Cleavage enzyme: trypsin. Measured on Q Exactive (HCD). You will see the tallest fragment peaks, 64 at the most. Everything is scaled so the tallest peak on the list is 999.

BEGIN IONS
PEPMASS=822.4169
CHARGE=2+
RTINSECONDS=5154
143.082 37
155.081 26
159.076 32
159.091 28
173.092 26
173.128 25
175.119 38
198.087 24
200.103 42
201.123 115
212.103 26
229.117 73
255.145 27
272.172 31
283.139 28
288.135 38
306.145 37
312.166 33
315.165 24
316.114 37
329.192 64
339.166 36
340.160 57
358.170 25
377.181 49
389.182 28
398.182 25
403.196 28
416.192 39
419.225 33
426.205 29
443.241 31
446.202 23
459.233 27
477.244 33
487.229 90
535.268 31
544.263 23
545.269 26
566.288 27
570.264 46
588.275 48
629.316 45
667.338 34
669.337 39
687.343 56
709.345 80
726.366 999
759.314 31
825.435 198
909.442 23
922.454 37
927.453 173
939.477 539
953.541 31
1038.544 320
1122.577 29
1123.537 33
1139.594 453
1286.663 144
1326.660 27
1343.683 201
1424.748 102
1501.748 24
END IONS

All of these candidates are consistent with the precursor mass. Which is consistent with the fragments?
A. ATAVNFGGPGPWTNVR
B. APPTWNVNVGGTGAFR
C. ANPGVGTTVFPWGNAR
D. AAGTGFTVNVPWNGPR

Option D. Matched b and y ions per candidate: 2 for A, 1 for B, 3 for C and 15 for D.

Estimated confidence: 99%
Fragment ions:
  175.119 y1
  272.172 y2
  329.192 y3
  629.316 y5
  726.366 y6
  825.435 y7
  939.477 y8
  1038.544 y9
  1139.594 y10
  1286.663 y11
  1343.683 y12
  1501.748 y14
  143.082 b2
  200.103 b3
  358.170 b5
  255.145 y2-NH3
  312.166 y3-NH3
  426.205 y4-NH3
  709.345 y6-NH3
  922.454 y8-NH3
  1122.577 y10-NH3
  1326.660 y12-NH3
  283.139 b4-H2O
  340.160 b5-H2O
  487.229 b6-H2O
  588.275 b7-H2O
  687.343 b8-H2O
  155.081 internal-GP
  159.076 internal-GT
  173.128 internal-TV-CO
  201.123 internal-TV
  288.135 internal-TGF-H2O
  306.145 internal-TGF
  315.165 internal-TVN
  398.182 internal-PWN
  159.091 W immonium